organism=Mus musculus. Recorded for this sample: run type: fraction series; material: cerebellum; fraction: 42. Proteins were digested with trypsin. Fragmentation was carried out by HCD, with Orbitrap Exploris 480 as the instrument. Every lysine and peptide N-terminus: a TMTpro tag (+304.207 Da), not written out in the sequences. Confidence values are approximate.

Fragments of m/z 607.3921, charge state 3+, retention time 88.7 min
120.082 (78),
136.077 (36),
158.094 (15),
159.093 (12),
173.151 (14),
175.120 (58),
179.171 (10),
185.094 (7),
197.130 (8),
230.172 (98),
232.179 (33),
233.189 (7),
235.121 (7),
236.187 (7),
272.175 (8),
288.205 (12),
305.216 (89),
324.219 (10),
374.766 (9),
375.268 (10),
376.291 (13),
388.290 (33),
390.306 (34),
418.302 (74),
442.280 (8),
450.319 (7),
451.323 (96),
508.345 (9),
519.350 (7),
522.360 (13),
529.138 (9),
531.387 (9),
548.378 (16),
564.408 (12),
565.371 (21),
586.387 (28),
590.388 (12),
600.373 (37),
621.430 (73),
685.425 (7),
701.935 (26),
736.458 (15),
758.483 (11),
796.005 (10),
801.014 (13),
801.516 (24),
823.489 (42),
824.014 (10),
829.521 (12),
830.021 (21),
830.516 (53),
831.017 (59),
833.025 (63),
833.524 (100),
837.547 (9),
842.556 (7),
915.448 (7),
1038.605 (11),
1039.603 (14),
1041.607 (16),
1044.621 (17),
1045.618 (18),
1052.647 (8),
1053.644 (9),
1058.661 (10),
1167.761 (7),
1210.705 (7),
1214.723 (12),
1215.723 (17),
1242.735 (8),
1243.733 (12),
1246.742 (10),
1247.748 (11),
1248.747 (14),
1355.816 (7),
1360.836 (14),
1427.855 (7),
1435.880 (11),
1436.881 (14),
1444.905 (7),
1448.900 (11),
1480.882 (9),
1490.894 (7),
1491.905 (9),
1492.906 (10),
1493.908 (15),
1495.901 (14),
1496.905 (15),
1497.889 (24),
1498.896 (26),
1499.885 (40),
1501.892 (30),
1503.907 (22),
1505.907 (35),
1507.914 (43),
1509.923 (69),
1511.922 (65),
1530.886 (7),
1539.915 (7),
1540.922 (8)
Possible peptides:
  IFKSDGLK 0.99
Modifications: only the fixed ones | Chemical formula: C66[13C]21H145N13[15N]6O21 | Monoisotopic mass: 1819.1389 Da | Mass error: +8.5 ppm | Share of listed intensity explained: 27% | Cleavages seen: 7 of 7 | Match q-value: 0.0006 | Protein match: ADP/ATP translocase 1 (Slc25a4, P48962) | Organism: Mus musculus | Measured neutral mass: 1819.154 Da
Peak labels: 120.082 (imm F), 305.216 (intact tag), 390.306 (a1), 418.302 (b1), 451.323 (y1), 564.408 (y2), 565.371 (b2), 600.373 (b5++), 621.430 (y3), 685.425 (b7++), 701.935 (y7++), 736.458 (y4), 823.489 (y5)